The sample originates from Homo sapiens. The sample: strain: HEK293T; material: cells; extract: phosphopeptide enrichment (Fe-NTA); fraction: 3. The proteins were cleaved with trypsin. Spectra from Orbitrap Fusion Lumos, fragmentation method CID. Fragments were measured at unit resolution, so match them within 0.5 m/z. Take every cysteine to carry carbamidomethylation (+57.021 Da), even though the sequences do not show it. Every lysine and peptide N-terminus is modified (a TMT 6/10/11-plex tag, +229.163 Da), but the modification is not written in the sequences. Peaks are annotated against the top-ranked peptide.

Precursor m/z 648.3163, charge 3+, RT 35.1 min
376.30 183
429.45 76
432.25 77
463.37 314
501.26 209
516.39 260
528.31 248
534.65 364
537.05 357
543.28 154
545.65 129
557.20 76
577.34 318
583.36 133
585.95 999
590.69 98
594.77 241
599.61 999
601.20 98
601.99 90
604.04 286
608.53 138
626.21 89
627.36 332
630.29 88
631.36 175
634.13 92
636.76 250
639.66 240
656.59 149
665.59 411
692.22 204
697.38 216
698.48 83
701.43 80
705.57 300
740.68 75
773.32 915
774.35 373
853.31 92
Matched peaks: y1+ +K 376.30; y2+ +S 463.37; y8++ 585.95; b5+ 773.32; b10++ 705.57; b11++ +A 740.68; y3-H2O+ 516.39; b10-H3PO4++ 656.59; y3+ or b8-H3PO4++ 534.65; y8-H3PO4++ or y7++ 537.05; b5+ isotope 774.35
Assignment: VESVEPS(+79.97)ENEASK
Chance of being right: 80%
Next best: VESVEPSENEAS(+79.97)K - 20%
The peaks do not settle the modification site.
Protein: Pinin (PNN, Q9H307) | Protein positions: 411-423 | Species: Homo sapiens